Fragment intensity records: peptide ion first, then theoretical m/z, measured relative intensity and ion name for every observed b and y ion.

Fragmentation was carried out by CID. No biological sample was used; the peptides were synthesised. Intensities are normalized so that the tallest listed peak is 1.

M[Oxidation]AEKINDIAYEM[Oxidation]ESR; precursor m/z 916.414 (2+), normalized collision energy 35
	262.1510:0.043 (y(2))
	348.1224:0.165 (b(3))
	466.2313:0.014 (b(8) 2+)
	476.2173:0.123 (b(4))
	501.7499:0.026 (b(9) 2+)
	538.2290:0.275 (y(4))
	583.2816:0.031 (b(10) 2+)
	589.3014:0.308 (b(5))
	622.2666:0.053 (y(10) 2+)
	667.2715:0.217 (y(5))
	678.8087:0.112 (y(11) 2+)
	703.3444:0.116 (b(6))
	721.3206:0.050 (b(12) 2+)
	742.8561:0.375 (y(12) 2+)
	807.3774:0.295 (y(13) 2+)
	818.3713:0.758 (b(7))
	829.3578:0.236 (b(14) 2+)
	830.3349:0.498 (y(6))
	842.8960:0.247 (y(14) 2+)
	901.3720:1.000 (y(7))
	931.4553:0.159 (b(8))
	1002.4924:0.129 (b(9))
	1014.4561:0.843 (y(8))
	1129.4830:0.356 (y(9))
	1165.5558:0.162 (b(10))
	1243.5260:0.832 (y(10))
	1294.5984:0.141 (b(11))
	1356.6100:0.542 (y(11))
	1441.6338:0.043 (b(12))
	1484.7050:0.077 (y(12))
	1570.6764:0.088 (b(13))
	1613.7476:0.016 (y(13))
	1657.7084:0.061 (b(14))
	1684.7847:0.049 (y(14))

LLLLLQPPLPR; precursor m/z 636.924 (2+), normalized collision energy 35
	227.1754:0.059 (b(2))
	272.1717:0.073 (y(2))
	290.1843:0.007 (y(5) 2+)
	340.2595:0.110 (b(3))
	354.2136:0.004 (y(6) 2+)
	385.2558:0.007 (y(3))
	453.3435:0.160 (b(4))
	467.2976:0.006 (y(8) 2+)
	482.3085:0.028 (y(4))
	523.8397:0.205 (y(9) 2+)
	566.4276:0.277 (b(5))
	579.3613:1.000 (y(5))
	580.3817:0.259 (y(10) 2+)
	694.4861:0.728 (b(6))
	707.4199:0.324 (y(6))
	791.5389:0.008 (b(7))
	820.5040:0.249 (y(7))
	888.5917:0.007 (b(8))
	933.5880:0.112 (y(8))
	1001.6758:0.114 (b(9))
	1046.6721:0.079 (y(9))
	1098.7285:0.013 (b(10))
	1159.7561:0.006 (y(10))

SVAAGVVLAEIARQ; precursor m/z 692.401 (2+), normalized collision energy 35
	258.1448:0.008 (b(3))
	303.1775:0.101 (y(2))
	329.1819:0.009 (b(4))
	374.2146:0.043 (y(3))
	386.2034:0.006 (b(5))
	450.2691:0.001 (y(8) 2+)
	485.2718:0.032 (b(6))
	487.2987:0.041 (y(4))
	499.8033:0.001 (y(9) 2+)
	563.8326:0.004 (y(11) 2+)
	584.3402:0.067 (b(7))
	599.3511:0.046 (y(12) 2+)
	616.3413:0.053 (y(5))
	619.3668:1.000 (b(13) 2+)
	648.8853:0.008 (y(13) 2+)
	687.3784:0.016 (y(6))
	697.4243:0.021 (b(8))
	768.4614:0.057 (b(9))
	800.4625:0.036 (y(7))
	897.5040:0.043 (b(10))
	899.5309:0.047 (y(8))
	998.5993:0.005 (y(9))
	1010.5881:0.063 (b(11))
	1055.6207:0.011 (y(10))
	1081.6252:0.167 (b(12))
	1126.6578:0.003 (y(11))
	1197.6949:0.004 (y(12))
	1237.7263:0.097 (b(13))

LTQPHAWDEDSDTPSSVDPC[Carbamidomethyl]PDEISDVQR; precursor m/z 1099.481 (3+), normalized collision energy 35
	343.1976:0.004 (b(3))
	402.2459:0.071 (y(3))
	417.7165:0.002 (b(7) 2+)
	517.2729:0.046 (y(4))
	529.7593:0.016 (y(9) 2+)
	577.3093:0.016 (b(5))
	597.2647:0.003 (b(10) 2+)
	604.3049:0.174 (y(5))
	609.7746:0.033 (y(10) 2+)
	640.7808:0.004 (b(11) 2+)
	648.3464:0.023 (b(6))
	658.3010:0.578 (y(11) 2+)
	698.2942:0.005 (b(12) 2+)
	715.8145:0.224 (y(12) 2+)
	717.3890:0.162 (y(6))
	748.8181:0.047 (b(13) 2+)
	765.3486:0.010 (y(13) 2+)
	797.3444:0.009 (b(14) 2+)
	808.8647:0.082 (y(14) 2+)
	834.4257:0.035 (b(7))
	840.8605:0.058 (b(15) 2+)
	846.4316:0.059 (y(7))
	852.3807:0.011 (y(15) 2+)
	884.3765:0.123 (b(16) 2+)
	900.9070:0.761 (y(16) 2+)
	933.9106:0.322 (b(17) 2+)
	949.4526:0.046 (b(8))
	951.4309:0.224 (y(17) 2+)
	961.4585:0.042 (y(8))
	991.4241:0.588 (b(18) 2+)
	1008.9444:0.010 (y(18) 2+)
	1039.9506:0.057 (b(19) 2+)
	1052.4604:0.101 (y(19) 2+)
	1058.5112:0.674 (y(9))
	1078.4952:0.037 (b(9))
	1109.9739:0.002 (y(20) 2+)
	1119.9658:0.209 (b(20) 2+)
	1174.4951:0.040 (y(21) 2+)
	1193.5222:0.082 (b(10))
	1218.5419:0.074 (y(10))
	1226.0057:0.045 (b(22) 2+)
	1232.0087:0.013 (y(22) 2+)
	1280.5542:0.017 (b(11))
	1290.5270:0.080 (b(23) 2+)
	1315.5947:1.000 (y(11))
	1347.0690:0.181 (b(24) 2+)
	1390.5851:0.051 (b(25) 2+)
	1395.5812:0.158 (b(12))
	1430.6216:0.891 (y(12))
	1448.0985:0.044 (b(26) 2+)
	1477.6227:0.081 (y(26) 2+)
	1496.6288:0.479 (b(13))
	1497.6327:0.305 (b(27) 2+)
	1529.6901:0.070 (y(13))
	1561.6620:0.120 (b(28) 2+)
	1593.6816:0.004 (b(14))
	1616.7220:0.050 (y(14))
	1680.7136:0.057 (b(15))
	1703.7542:0.014 (y(15))
	1767.7456:0.026 (b(16))
	1800.8069:0.024 (y(16))
	1866.8141:0.126 (b(17))
	1901.8545:0.013 (y(17))
	1981.8411:0.182 (b(18))

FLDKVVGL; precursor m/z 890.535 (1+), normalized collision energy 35
	261.1598:0.007 (b(2))
	288.1918:0.001 (y(3))
	376.1867:0.057 (b(3))
	387.2602:0.002 (y(4))
	504.2816:0.218 (b(4))
	515.3552:0.031 (y(5))
	603.3501:0.636 (b(5))
	630.3821:0.040 (y(6))
	702.4185:1.000 (b(6))
	743.4662:0.004 (y(7))
	759.4399:0.288 (b(7))

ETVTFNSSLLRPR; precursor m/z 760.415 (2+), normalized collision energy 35
	231.0975:0.031 (b(2))
	272.1717:1.000 (y(2))
	371.2401:0.074 (y(6) 2+)
	428.2728:0.253 (y(3))
	431.2137:0.268 (b(4))
	471.7776:0.269 (y(8) 2+)
	541.3569:0.097 (y(4))
	545.3118:0.451 (y(9) 2+)
	578.2820:0.171 (b(5))
	595.8356:0.466 (y(10) 2+)
	645.3699:0.812 (y(11) 2+)
	654.4410:0.386 (y(5))
	673.3591:0.331 (b(12) 2+)
	692.3250:0.254 (b(6))
	741.4730:0.915 (y(6))
	779.3570:0.178 (b(7))
	828.5050:0.538 (y(7))
	866.3890:0.044 (b(8))
	942.5479:0.357 (y(8))
	979.4731:0.312 (b(9))
	1089.6163:0.187 (y(9))
	1092.5571:0.035 (b(10))
	1190.6641:0.242 (y(10))
	1248.6583:0.753 (b(11))
	1289.7324:0.034 (y(11))
	1345.7111:0.199 (b(12))
	1390.7802:0.059 (y(12))

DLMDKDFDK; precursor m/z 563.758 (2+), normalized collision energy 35
	229.1183:0.167 (b(2))
	262.1397:0.074 (y(2))
	302.1440:0.033 (b(5) 2+)
	360.1588:0.104 (b(3))
	384.1821:0.058 (y(6) 2+)
	409.2082:0.445 (y(3))
	433.1917:0.164 (b(7) 2+)
	449.7024:1.000 (y(7) 2+)
	475.1857:0.158 (b(4))
	506.2444:0.757 (y(8) 2+)
	524.2351:0.395 (y(4))
	603.2807:0.143 (b(5))
	652.3301:0.327 (y(5))
	718.3076:0.459 (b(6))
	767.3570:0.555 (y(6))
	865.3760:0.161 (b(7))
	898.3975:0.568 (y(7))
	980.4030:0.516 (b(8))
	1011.4816:0.006 (y(8))

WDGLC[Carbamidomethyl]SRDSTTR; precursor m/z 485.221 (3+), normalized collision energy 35
	175.1190:0.017 (y(1))
	189.1108:0.003 (y(3) 2+)
	232.6268:0.005 (y(4) 2+)
	276.1666:0.013 (y(2))
	290.1403:0.004 (y(5) 2+)
	302.1135:0.121 (b(2))
	359.1350:0.029 (b(3))
	368.1908:0.037 (y(6) 2+)
	377.2143:0.056 (y(3))
	411.7068:0.142 (y(7) 2+)
	438.1951:0.013 (b(7) 2+)
	464.2463:0.137 (y(4))
	472.2191:0.054 (b(4))
	491.7222:0.208 (y(8) 2+)
	495.7085:0.005 (b(8) 2+)
	539.2245:0.009 (b(9) 2+)
	548.2642:0.158 (y(9) 2+)
	576.7750:1.000 (y(10) 2+)
	579.2733:0.079 (y(5))
	589.7484:0.008 (b(10) 2+)
	632.2497:0.008 (b(5))
	634.2884:0.529 (y(11) 2+)
	640.2722:0.012 (b(11) 2+)
	735.3744:0.008 (y(6))
	822.4064:0.012 (y(7))
	990.4098:0.001 (b(8))

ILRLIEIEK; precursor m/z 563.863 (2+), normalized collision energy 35
	227.1754:0.019 (b(2))
	248.6839:0.001 (b(4) 2+)
	276.1554:0.134 (y(2))
	305.2260:0.003 (b(5) 2+)
	369.7473:0.014 (b(6) 2+)
	383.2765:0.075 (b(3))
	389.2395:0.362 (y(3))
	426.2893:0.014 (b(7) 2+)
	450.7793:0.020 (y(7) 2+)
	490.8106:0.033 (b(8) 2+)
	496.3606:0.041 (b(4))
	507.3213:0.044 (y(8) 2+)
	518.2820:0.127 (y(4))
	609.4446:0.201 (b(5))
	631.3661:0.037 (y(5))
	738.4872:0.967 (b(6))
	744.4502:0.084 (y(6))
	851.5713:0.755 (b(7))
	900.5513:0.037 (y(7))
	980.6139:1.000 (b(8))
	1013.6354:0.008 (y(8))

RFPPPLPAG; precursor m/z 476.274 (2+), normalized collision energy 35
	147.0764:0.004 (y(2))
	244.1292:0.584 (y(3))
	249.6448:0.002 (b(4) 2+)
	298.1712:0.003 (b(5) 2+)
	304.1768:0.043 (b(2))
	354.7132:0.014 (b(6) 2+)
	357.2133:0.013 (y(4))
	401.2296:0.032 (b(3))
	403.2396:0.176 (b(7) 2+)
	438.7581:0.331 (b(8) 2+)
	454.2660:0.055 (y(5))
	498.2823:0.004 (b(4))
	551.3188:0.018 (y(6))
	595.3351:0.017 (b(5))
	648.3715:0.043 (y(7))
	708.4191:1.000 (b(6))
	795.4399:0.003 (y(8))
	805.4719:0.017 (b(7))

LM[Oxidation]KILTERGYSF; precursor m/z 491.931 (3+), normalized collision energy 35
	166.0863:0.297 (y(1))
	195.1145:0.001 (b(3) 2+)
	251.6565:0.010 (b(4) 2+)
	253.1183:0.191 (y(2))
	261.1267:0.079 (b(2))
	308.1985:0.041 (b(5) 2+)
	315.1557:0.002 (y(5) 2+)
	358.7224:0.025 (b(6) 2+)
	379.6770:0.006 (y(6) 2+)
	389.2217:0.025 (b(3))
	416.1816:0.027 (y(3))
	423.2437:0.019 (b(7) 2+)
	430.2009:0.029 (y(7) 2+)
	473.2031:0.017 (y(4))
	486.7429:0.001 (y(8) 2+)
	501.2943:0.067 (b(8) 2+)
	502.3058:0.052 (b(4))
	529.8050:0.043 (b(9) 2+)
	543.2849:0.010 (y(9) 2+)
	607.3324:0.210 (y(10) 2+)
	611.3367:0.381 (b(10) 2+)
	615.3898:0.055 (b(5))
	629.3042:0.041 (y(5))
	654.8527:1.000 (b(11) 2+)
	680.8501:0.412 (y(11) 2+)
	716.4375:0.007 (b(6))
	758.3468:0.075 (y(6))
	845.4801:0.003 (b(7))
	859.3945:0.096 (y(7))
	972.4785:0.011 (y(8))
	1001.5812:0.001 (b(8))
	1058.6027:0.001 (b(9))
	1085.5626:0.006 (y(9))
	1221.6660:0.001 (b(10))